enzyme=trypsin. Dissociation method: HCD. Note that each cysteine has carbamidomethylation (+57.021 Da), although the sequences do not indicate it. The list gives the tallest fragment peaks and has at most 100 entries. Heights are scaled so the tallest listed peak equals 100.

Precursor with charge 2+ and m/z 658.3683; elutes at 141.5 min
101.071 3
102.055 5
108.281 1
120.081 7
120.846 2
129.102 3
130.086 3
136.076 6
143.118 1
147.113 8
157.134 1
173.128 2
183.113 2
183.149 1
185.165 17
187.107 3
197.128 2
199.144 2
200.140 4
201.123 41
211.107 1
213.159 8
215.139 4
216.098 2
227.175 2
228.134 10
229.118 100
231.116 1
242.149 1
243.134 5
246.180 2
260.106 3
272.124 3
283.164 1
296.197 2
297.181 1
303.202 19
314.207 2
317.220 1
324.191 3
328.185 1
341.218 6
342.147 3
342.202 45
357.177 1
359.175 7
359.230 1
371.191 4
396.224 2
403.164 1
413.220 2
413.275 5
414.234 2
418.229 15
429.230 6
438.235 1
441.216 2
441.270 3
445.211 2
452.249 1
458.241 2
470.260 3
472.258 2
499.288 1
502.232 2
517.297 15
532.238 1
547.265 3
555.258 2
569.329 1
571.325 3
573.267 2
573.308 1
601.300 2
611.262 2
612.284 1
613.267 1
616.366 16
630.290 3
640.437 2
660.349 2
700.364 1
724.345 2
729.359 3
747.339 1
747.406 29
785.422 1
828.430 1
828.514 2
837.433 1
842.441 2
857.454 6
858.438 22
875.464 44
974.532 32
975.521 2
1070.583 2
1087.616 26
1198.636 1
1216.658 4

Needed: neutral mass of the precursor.
(m/z − 1.00728) × 2 = 1314.722 Da.

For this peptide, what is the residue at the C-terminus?
Lysine, i.e. K.

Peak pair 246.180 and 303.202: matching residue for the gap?
Difference 57.022, in line with glycine (G) (residue mass 57.021).

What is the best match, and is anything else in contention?
VELVQMVVDGVK
P(correct): 0.99

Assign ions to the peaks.
| m/z | ion |
|---|---|
| 101.071 | immonium Q |
| 102.055 | immonium E |
| 129.102 | y1-18 |
| 130.086 | y1-17 |
| 147.113 | y1 |
| 185.165 | int(LV-28) |
| 199.144 | int(VV) |
| 200.140 | int(VQ-28) |
| 201.123 | a2 |
| 211.107 | b2-18 |
| 213.159 | int(LV) |
| 215.139 | int(EL-28) |
| 228.134 | int(VQ) |
| 229.118 | b2 |
| 231.116 | int(MV) |
| 243.134 | int(EL) |
| 246.180 | y2 |
| 260.106 | int(QM) |
| 272.124 | int(VDG) |
| 303.202 | y3 |
| 314.207 | a3 |
| 324.191 | b3-18 |
| 341.218 | int(LVQ) |
| 342.202 | b3 |
| 359.175 | int(VQM) |
| 371.191 | int(VVDG) |
| 413.275 | a4 |
| 418.229 | y4 |
| 429.230 | y8-18(2+) |
| 438.235 | y8(2+) |
| 441.270 | b4 |
| 445.211 | int(MVVD) |
| 458.241 | int(VQMV) |
| 470.260 | int(ELVQ) |
| 472.258 | int(LVQM) |
| 499.288 | y5-18 |
| 517.297 | y5 |
| 569.329 | b5 |
| 616.366 | y6 |
| 700.364 | b6 |
| 747.406 | y7 |
| 857.454 | y8-18 |
| 858.438 | y8-17 |
| 875.464 | y8 |
| 974.532 | y9 |
| 1070.583 | y10-17 |
| 1087.616 | y10 |
| 1216.658 | y11 |

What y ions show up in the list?
y1, y2, y3, y4, y5, y6, y7, y8, y9, y10 and y11.